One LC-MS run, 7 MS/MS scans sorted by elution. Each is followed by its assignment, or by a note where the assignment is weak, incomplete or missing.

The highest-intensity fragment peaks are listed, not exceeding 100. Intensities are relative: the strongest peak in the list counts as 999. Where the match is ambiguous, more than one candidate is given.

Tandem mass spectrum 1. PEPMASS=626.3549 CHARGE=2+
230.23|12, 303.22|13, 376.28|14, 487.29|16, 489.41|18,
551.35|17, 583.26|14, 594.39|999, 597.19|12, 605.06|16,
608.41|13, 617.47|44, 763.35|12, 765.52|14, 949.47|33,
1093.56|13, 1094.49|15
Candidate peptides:
1. [TMT6plex]-AGEM[Oxidation]ELK[TMT6plex] - 70%
Observed mass: 1250.695 Da
Annotated peaks:
y1 376.28
y2 489.41
b3 487.29
b5 763.35
parent-H2O²⁺ 617.47

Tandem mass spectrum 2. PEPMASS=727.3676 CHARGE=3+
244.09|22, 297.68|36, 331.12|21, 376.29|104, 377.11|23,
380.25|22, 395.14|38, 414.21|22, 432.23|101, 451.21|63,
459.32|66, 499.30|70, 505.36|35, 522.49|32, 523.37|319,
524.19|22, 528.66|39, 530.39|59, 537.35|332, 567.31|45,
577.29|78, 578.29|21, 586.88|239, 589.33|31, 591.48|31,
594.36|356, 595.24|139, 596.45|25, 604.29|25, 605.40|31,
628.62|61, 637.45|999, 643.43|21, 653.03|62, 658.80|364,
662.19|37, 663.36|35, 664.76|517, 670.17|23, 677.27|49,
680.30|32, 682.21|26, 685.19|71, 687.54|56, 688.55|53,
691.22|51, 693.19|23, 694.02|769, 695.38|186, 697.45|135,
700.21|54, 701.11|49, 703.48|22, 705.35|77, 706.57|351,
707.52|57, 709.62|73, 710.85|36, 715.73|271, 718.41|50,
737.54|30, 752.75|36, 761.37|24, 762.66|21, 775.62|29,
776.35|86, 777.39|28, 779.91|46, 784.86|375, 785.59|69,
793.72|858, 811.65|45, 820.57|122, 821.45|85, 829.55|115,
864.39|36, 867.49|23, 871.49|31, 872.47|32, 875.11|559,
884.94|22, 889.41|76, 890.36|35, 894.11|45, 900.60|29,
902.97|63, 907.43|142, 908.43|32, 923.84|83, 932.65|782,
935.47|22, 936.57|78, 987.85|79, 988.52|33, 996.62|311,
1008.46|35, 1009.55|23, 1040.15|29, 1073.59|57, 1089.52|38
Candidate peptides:
1. TSQDYQALTVHDNLAM[Oxidation]K[TMT6plex] - 99%
Modified residues: oxidation on M16 and a TMT 6/10/11-plex tag on K17
Taxon: Homo sapiens
Observed mass: 2179.081 Da
Annotated peaks:
y1 376.29
y2 523.37
y3 594.36
y5 821.45
y6 936.57
y7 1073.59
y7²⁺ 537.35
y8²⁺ 586.88
y9²⁺ 637.45
y10²⁺ 694.02
y13²⁺ 875.11
y14²⁺ 932.65
y15²⁺ 996.62
y15³⁺ 664.76
b4 432.23
b8 907.43
b9 1008.46
b15²⁺ 829.55
b16²⁺ 902.97
b4-H2O 414.21
b6-H2O 705.35
b7-H2O 776.35
b15-H2O²⁺ 820.57
a6 695.38
y12²⁺ or b14²⁺ 793.72
y14-H2O²⁺ or y14-NH3²⁺ 923.84
y1 iso1 377.11
y2 iso1 524.19
b8 iso1 908.43
b9 iso1 1009.55

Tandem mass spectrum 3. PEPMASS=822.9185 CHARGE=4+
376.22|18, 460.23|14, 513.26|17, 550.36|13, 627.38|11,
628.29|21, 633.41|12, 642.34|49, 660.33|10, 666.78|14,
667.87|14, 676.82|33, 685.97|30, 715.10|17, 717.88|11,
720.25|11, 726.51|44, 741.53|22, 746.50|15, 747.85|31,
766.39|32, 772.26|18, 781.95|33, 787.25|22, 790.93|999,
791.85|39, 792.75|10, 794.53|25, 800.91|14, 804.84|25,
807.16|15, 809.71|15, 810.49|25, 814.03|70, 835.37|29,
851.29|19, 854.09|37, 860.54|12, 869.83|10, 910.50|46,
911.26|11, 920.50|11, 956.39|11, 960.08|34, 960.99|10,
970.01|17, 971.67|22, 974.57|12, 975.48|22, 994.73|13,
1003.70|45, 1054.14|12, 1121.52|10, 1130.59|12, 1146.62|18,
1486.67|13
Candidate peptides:
1. [TMT6plex]-EDSVSLN[Deamidated]GNHSVLSSTVTTSSTDLNHK[TMT6plex] - 85%
2. [TMT6plex]-EDSVSLNGN[Deamidated]HSVLSSTVTTSSTDLNHK[TMT6plex] - 10%
Same sequence; the site is what is uncertain.
Modified residues: a TMT 6/10/11-plex tag on the N-terminus, deamidation on N7 and a TMT 6/10/11-plex tag on K27
Taxon: Homo sapiens
Observed mass: 3287.645 Da
Annotated peaks for the first candidate:
y14²⁺ 854.09
y16²⁺ 960.08
y17²⁺ 1003.70
b7 975.48
b11²⁺ 685.97
b14²⁺ 835.37

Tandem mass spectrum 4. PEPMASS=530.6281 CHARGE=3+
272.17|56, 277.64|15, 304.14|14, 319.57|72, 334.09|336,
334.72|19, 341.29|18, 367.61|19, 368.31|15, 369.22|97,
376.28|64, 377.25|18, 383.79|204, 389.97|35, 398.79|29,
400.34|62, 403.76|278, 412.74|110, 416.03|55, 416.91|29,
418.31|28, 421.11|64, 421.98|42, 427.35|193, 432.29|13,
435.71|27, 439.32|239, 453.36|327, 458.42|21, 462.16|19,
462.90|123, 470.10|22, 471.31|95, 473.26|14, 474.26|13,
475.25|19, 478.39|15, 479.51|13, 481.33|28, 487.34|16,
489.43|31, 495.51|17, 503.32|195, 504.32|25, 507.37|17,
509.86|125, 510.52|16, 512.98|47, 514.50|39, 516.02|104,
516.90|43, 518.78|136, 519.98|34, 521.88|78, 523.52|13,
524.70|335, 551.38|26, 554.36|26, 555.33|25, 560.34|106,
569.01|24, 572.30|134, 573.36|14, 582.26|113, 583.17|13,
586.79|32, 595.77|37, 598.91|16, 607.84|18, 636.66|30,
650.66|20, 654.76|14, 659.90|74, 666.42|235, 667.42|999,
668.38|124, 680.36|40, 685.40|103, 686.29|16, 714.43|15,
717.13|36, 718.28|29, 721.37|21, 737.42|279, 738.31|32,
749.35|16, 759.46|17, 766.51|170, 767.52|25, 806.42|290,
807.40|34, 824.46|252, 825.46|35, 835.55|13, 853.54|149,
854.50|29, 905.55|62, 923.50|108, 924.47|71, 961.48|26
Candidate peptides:
1. [TMT6plex]-C[Carbamidomethyl]LYASVLT[Dehydrated]AQPR - 55%
2. [TMT6plex]-C[Carbamidomethyl]LYAS[Dehydrated]VLTAQPR - 5%
Same sequence; the site is what is uncertain.
Observed mass: 1588.862 Da
Annotated peaks for the first candidate:
y2 272.17
y3 400.34
y4 471.31
y5 554.36
y6 667.42
y6²⁺ 334.09
y7 766.51
y7²⁺ 383.79
y8 853.54
y8²⁺ 427.35
y9²⁺ 462.90
b2 503.32
b3 666.42
b4 737.42
b4²⁺ 369.22
b5 824.46
b5²⁺ 412.74
b6 923.50
b7²⁺ 518.78
b8²⁺ 560.34
b10²⁺ 659.90
b5-H2O 806.42
b6-H2O 905.55
b7-H2O²⁺ 509.86
b6-H2O²⁺ or y4-H2O 453.36
parent-H2O³⁺ 524.70
b2 iso1 504.32
y6 iso1 668.38
b4 iso1 738.31
y7 iso1 767.52
b5-H2O iso1 807.40
b5 iso1 825.46
y8 iso1 854.50

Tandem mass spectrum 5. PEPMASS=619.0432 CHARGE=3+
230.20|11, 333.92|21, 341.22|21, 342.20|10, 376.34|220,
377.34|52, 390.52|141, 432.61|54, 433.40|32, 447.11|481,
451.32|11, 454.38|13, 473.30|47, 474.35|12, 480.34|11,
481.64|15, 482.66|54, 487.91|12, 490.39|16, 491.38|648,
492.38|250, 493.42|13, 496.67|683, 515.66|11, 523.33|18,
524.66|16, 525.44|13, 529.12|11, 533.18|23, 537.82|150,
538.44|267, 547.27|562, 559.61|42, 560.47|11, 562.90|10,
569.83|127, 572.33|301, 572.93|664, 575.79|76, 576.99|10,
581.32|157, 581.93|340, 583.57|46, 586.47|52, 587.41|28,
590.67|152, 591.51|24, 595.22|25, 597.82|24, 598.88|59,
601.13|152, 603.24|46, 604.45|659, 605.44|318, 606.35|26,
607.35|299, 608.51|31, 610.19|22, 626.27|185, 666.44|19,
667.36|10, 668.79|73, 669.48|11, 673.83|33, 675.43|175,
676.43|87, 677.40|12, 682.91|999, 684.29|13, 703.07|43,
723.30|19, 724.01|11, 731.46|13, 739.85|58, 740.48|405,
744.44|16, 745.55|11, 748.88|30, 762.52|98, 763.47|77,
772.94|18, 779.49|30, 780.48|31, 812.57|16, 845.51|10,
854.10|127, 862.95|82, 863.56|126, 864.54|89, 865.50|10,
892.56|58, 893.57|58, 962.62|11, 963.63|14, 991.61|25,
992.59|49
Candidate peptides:
1. [TMT6plex]-IHGEILVTSAIDK[TMT6plex] at M+1 - 99%
Modified residues: a TMT 6/10/11-plex tag on the N-terminus and a TMT 6/10/11-plex tag on K13
Taxon: Homo sapiens
Observed mass: 1854.108 Da (M+1 peak)
Annotated peaks:
y1 376.34
y2 491.38
y3 604.45
y4 675.43
y5 762.52
y6 863.56
y8²⁺ 538.44
b5 779.49
b5²⁺ 390.52
b6 892.56
b6²⁺ 447.11
b7 991.61
b7²⁺ 496.67
b8²⁺ 547.27
b9²⁺ 590.67
b10²⁺ 626.27
b11²⁺ 682.91
b9-H2O²⁺ 581.32
y1 iso1 377.34
y2 iso1 492.38
y3 iso1 605.44
y4 iso1 676.43
y6 iso1 864.54

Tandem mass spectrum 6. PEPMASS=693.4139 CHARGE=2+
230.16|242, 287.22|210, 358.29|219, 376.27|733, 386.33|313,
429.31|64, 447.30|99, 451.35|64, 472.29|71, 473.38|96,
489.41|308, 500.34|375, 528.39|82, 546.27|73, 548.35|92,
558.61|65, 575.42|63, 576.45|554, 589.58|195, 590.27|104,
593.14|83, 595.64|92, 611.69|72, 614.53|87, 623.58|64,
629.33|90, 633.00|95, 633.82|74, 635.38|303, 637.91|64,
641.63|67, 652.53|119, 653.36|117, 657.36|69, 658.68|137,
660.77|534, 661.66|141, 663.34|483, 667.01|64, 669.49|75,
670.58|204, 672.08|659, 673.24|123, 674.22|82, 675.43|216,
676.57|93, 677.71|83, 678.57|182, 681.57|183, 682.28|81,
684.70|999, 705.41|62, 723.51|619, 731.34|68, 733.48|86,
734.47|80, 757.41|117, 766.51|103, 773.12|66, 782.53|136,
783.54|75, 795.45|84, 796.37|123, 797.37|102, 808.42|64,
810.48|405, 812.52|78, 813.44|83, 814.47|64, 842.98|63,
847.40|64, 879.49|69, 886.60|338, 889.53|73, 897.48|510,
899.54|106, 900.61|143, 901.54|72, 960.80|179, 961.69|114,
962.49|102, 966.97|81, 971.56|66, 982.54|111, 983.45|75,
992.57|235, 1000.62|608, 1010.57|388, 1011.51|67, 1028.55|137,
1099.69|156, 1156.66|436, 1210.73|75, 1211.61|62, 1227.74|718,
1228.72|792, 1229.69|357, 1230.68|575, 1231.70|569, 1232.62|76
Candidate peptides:
1. [TMT6plex]-GVNYFSIK[TMT6plex] - 99%
Modified residues: a TMT 6/10/11-plex tag on the N-terminus and a TMT 6/10/11-plex tag on K8
Taxon: Homo sapiens
Observed mass: 1384.813 Da
Annotated peaks:
y1 376.27
y2 489.41
y3 576.45
y4 723.51
y5 886.60
y6 1000.62
y7 1099.69
b1 287.22
b2 386.33
b3 500.34
b4 663.34
b5 810.48
b6 897.48
b7 1010.57
y4-H2O 705.41
b6-H2O 879.49
b7-H2O 992.57
a5 782.53
a2 or y1-H2O 358.29
parent-H2O²⁺ 684.70
b7 iso1 1011.51

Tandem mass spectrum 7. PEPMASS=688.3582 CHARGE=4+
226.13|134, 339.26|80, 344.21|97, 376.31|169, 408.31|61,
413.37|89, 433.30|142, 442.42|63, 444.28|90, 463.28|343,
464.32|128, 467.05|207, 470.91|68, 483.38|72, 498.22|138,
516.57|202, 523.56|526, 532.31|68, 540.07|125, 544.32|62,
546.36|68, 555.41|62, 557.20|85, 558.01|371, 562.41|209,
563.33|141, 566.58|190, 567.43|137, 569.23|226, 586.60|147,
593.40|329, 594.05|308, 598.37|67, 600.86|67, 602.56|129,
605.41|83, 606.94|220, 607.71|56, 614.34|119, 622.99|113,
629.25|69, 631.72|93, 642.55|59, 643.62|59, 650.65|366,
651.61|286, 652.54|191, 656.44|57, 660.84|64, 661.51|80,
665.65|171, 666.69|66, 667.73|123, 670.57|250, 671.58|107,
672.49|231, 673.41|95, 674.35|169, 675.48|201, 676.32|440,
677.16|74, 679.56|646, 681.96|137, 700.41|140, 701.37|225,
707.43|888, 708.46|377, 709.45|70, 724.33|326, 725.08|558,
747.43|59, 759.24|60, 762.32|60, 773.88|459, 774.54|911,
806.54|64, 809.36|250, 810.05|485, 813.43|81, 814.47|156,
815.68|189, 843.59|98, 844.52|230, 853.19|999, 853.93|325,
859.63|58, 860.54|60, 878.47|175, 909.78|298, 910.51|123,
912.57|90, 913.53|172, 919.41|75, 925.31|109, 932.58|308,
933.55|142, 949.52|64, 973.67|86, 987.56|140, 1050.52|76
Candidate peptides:
1. [TMT6plex]-TGVGYPQLSAVM[Oxidation]EC[Carbamidomethyl]ADAAHGLK[TMT6plex] at M+1 - 99%
Modified residues: a TMT 6/10/11-plex tag on the N-terminus, oxidation on M12, carbamidomethylation on C14 and a TMT 6/10/11-plex tag on K22
Taxon: Homo sapiens
Observed mass: 2749.404 Da (M+1 peak)
Annotated peaks:
y1 376.31
y3 546.36
y6²⁺ 413.37
y7²⁺ 470.91
y11²⁺ 724.33
y12²⁺ 773.88
y13²⁺ 809.36
y14²⁺ 853.19
y14³⁺ 569.23
y15²⁺ 909.78
y15³⁺ 606.94
y16²⁺ 973.67
y17³⁺ 681.96
b4 544.32
b5 707.43
b7 932.58
b5 iso1 708.46
b7 iso1 933.55

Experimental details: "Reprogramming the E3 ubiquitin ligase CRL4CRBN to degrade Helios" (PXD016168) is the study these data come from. Organism of origin: Homo sapiens. The sample: run type: fraction series; strain: Jurkat; material: cells; health: T-cell acute lymphoblastic leukemia cell line; time: 4 hours; tmt channels: vehicle (DMSO) x3, ALV1 1 µM, ALV2 1 µM; fraction: 7. For digestion, trypsin was used. Instrument: Orbitrap Fusion Lumos, CID. Expect fragment mass errors of up to 0.5 m/z.